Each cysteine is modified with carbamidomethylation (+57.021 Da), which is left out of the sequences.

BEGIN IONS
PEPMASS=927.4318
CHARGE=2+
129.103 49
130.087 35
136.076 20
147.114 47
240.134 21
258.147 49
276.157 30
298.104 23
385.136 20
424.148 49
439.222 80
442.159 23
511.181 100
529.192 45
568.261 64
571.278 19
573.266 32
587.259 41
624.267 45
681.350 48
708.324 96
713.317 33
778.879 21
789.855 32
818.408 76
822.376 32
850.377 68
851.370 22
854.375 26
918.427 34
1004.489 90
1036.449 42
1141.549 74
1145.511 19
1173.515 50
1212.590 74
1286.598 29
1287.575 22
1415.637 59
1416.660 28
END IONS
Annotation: b6-H2O 511.181 | b13(2+) 708.324 | y7 1004.489 | y3 439.222 | y6 818.408 | y9 1212.590 | y8 1141.549 | b9 850.377 | y4 568.261 | b13 1415.637 | b11 1173.515 | y1-H2O 129.103 | y2-H2O 258.147 | b5-H2O 424.148 | y5 681.350 | y1 147.114 | b6 529.192 | b7-H2O 624.267 | b10 1036.449 | b11(2+) 587.259 | y1-NH3 130.087 | prec-H2O(2+) 918.427 | b8 713.317 | a9 822.376 | b14(2+) 789.855 | y2 276.157 | b12 1286.598 | b15(2+) 854.375 | b5 442.159 | b3 298.104 | y13(2+) 778.879 | b4 385.136 | Imm-Y 136.076 | y8(2+) 571.278 | a11 1145.511
Possible peptides: {"[Gln->pyro-Glu]-QGESGSIAHWHLEYEK": "firm, 99%"}
Mods: cyclisation to pyroglutamate on the N-terminus; Molecular formula: C83H116N22O27; Precursor error: +5.9 ppm; Explained intensity: 93%; Bonds covered: 13 of 15; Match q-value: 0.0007; Taxon: Arabidopsis thaliana; Order taken from the database: Q1-E3

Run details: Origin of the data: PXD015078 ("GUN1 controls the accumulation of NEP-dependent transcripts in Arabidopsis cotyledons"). The sample under study is from Arabidopsis thaliana. Experimental condition: strain: Col-0; genotype: wild type; material: seedlings (cotyledons); treatment: lincomycin; time: 6 days after sowing; extract: soluble protein fraction. Digestion was done with trypsin. The peptides were measured on Q Exactive.